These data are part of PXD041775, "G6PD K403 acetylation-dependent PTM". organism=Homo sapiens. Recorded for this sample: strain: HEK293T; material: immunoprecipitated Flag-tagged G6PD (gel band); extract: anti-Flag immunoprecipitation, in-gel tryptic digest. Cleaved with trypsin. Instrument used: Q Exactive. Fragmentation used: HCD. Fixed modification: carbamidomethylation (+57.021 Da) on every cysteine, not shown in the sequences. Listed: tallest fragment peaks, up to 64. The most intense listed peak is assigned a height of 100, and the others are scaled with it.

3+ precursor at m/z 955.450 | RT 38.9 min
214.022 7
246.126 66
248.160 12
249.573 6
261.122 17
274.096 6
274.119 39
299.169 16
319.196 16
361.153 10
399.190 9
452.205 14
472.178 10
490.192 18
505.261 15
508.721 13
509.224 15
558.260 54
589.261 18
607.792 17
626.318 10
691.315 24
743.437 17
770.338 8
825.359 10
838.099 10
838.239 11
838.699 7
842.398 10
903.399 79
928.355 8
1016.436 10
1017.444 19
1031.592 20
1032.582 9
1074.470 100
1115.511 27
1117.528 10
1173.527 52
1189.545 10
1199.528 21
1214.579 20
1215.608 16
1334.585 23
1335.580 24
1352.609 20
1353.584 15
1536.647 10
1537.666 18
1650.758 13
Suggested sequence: unassigned
Precursor neutral mass: 2863.328 Da